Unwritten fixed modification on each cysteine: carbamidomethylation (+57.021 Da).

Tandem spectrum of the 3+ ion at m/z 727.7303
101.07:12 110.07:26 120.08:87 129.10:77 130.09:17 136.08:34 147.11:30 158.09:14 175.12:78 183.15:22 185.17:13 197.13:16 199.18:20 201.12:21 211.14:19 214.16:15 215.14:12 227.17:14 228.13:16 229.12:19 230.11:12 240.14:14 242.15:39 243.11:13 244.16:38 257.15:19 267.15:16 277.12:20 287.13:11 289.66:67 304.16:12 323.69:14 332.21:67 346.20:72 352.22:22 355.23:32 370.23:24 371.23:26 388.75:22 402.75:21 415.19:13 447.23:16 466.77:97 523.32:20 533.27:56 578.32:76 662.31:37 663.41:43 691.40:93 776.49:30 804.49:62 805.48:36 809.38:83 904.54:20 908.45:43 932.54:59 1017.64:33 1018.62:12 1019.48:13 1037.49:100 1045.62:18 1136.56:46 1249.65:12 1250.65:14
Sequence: VRHANIIQLVEVFETQER (0.99)
Modifications: none | Chemical formula: C96H157N29O29 | Monoisotopic mass: 2180.1702 Da | Error: -0.5 ppm | Matched intensity: 72% | Order not fixed by the main ion series: V1-N5, T15-Q16
Fragment assignments:
imm(Q): 101.07
imm(H): 110.07
b2-17^2+: 120.08
y1-17: 158.09
y1: 175.12
int(II-28): 199.18
int(VE-28): 201.12
int(IQ-28): 214.16
int(II): 227.17
int(NI): 228.13
int(VE): 229.12
int(TQ): 230.11
int(IQ): 242.15
int(FE): 277.12
y2-17: 287.13
b5^2+: 289.66
y2: 304.16
b6^2+: 346.20
int(IIQ): 355.23
b7^2+: 402.75
y3-17: 415.19
b8^2+: 466.77
b9^2+: 523.32
y4: 533.27
b5: 578.32
y5: 662.31
a6: 663.41
b6: 691.40
a7: 776.49
b7: 804.49
y6: 809.38
y7: 908.45
b8: 932.54
a9: 1017.64
y8-18: 1019.48
y8: 1037.49
b9: 1045.62
y9: 1136.56
y10: 1249.65
y10 13C: 1250.65

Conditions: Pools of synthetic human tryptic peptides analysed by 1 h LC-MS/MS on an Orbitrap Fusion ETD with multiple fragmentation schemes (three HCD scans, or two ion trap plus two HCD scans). Experimental condition: run type: standard. MS2 fragmentation method: HCD. Material: synthetic peptides.